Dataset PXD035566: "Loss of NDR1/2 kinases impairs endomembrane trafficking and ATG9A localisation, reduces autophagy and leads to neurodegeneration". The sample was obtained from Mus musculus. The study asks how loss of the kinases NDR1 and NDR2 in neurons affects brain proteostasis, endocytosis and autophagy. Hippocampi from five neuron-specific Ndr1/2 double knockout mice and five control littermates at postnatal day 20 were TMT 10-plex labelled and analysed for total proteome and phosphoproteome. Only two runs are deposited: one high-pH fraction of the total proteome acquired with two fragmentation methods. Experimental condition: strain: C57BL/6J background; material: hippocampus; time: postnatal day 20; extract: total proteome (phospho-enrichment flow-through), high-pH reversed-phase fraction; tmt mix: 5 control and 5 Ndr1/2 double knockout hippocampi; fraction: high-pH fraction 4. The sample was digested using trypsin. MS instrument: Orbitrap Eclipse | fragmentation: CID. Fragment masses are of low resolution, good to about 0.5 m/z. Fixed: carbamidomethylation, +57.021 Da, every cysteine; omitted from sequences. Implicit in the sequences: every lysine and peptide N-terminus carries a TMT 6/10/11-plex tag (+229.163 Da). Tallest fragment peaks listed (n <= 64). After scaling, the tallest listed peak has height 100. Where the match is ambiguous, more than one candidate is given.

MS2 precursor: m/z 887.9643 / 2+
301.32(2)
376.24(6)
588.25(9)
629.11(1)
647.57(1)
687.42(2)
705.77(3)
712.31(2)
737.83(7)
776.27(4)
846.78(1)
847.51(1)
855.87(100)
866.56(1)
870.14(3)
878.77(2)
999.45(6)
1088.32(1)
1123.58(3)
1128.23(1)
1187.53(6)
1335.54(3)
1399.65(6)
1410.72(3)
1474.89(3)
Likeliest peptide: APCAM[Oxidation]PSQVPDK (99%)
Modified residues: oxidation on M5; Explained intensity: 28%; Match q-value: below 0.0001; Organism: Mus musculus; Precursor neutral mass: 1773.914 Da; Order not fixed by the main ion series: P2-M5, P6-Q8, P10-D11
Ion assignments: 376.24 y(1) | 588.25 y(3) | 687.42 y(4) | 737.83 y(11)++ | 776.27 b(5) | 999.45 y(7) | 1187.53 b(9) | 1399.65 b(11) | 1474.89 y(11)